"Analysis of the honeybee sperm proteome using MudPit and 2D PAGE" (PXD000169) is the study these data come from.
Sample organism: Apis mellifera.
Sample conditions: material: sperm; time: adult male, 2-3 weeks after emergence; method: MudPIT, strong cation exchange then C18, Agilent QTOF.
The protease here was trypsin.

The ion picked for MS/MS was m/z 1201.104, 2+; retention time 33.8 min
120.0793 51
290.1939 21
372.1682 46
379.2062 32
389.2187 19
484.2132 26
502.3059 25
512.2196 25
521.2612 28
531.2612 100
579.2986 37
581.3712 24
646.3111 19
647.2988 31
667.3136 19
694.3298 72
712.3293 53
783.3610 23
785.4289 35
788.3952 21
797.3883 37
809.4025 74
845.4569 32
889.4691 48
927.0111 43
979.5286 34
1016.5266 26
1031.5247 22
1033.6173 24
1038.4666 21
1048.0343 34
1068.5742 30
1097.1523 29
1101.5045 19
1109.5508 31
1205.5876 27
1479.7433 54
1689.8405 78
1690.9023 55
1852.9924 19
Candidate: SLSGGFYPISGILANDSVMLTMK
How sure: 0.90
Modified residues: none
Formula: C107H173N25O33S2
Organism: Apis mellifera
Neutral mass: 2400.193 Da
Residues the ladder does not order: S1-F6, S10-L13, N15-L20, T21-K23
Identified fragments: {"379.2062": "y(3)", "1038.4666": "y(9)", "1109.5508": "y(10)", "1479.7433": "y(14)", "1689.8405": "y(16)", "845.4569": "y(16)^2", "1852.9924": "y(17)", "927.0111": "y(17)^2", "712.3293": "b(7)", "809.4025": "b(8)", "1205.5876": "y(11)-NH3", "788.3952": "y(15)-NH3^2", "531.2612": "b(6)-H2O", "694.3298": "b(7)-H2O", "581.3712": "int PISGIL", "120.0793": "imm(F)"}